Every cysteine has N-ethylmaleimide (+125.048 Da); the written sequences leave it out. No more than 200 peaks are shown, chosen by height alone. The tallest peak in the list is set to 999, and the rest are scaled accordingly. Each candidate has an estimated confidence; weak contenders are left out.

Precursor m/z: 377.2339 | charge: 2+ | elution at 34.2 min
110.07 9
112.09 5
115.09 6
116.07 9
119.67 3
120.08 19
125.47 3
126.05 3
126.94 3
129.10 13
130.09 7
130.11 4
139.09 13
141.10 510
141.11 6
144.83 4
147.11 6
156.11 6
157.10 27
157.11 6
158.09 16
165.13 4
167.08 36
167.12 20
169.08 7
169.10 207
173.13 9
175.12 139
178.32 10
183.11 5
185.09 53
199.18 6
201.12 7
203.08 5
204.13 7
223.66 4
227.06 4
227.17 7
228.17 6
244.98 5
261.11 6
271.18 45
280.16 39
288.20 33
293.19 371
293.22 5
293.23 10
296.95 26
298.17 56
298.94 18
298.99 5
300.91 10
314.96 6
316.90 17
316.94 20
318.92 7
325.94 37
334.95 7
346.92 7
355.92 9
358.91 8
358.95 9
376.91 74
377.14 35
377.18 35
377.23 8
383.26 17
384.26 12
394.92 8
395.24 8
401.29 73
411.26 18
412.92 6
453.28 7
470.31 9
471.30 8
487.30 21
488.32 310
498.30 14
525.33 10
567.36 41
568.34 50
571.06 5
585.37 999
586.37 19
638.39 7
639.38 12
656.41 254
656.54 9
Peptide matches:
* PAPLSLR, probability 0.25
* PAPSIIR, probability 0.25
* PAPSLLR, probability 0.25
Labelled peaks (top candidate): 585.37 y5 | 141.10 a2 | 293.19 y5++ | 488.32 y4 | 656.41 y6 | 169.10 b2 | 175.12 y1 | 298.17 int PLS | 568.34 y5-NH3 | 271.18 y2-NH3 | 567.36 y5-H2O | 280.16 int PLS-H2O | 288.20 y2 | 586.37 y5 iso1 | 411.26 int PLSL | 158.09 y1-NH3 | 639.38 y6-NH3 | 470.31 y4-H2O | 173.13 int LS-CO | 471.30 y4-NH3 | 201.12 int LS | 638.39 y6-H2O | 157.11 y1-H2O | 112.09 imm. R-NH3 | 183.11 int LS-H2O

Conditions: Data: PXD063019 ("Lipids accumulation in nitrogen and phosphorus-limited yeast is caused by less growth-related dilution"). Organisms in this study: Yarrowia lipolytica and Rhodotorula toruloides. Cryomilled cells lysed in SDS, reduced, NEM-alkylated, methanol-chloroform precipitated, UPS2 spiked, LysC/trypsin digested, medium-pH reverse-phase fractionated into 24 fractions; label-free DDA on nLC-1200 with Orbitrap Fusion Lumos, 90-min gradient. Conditions of this sample: strain: IFO0880; material: cells; method: label-free data-dependent acquisition, Orbitrap Fusion Lumos. The protease used was trypsin. Which fragmentation method? HCD.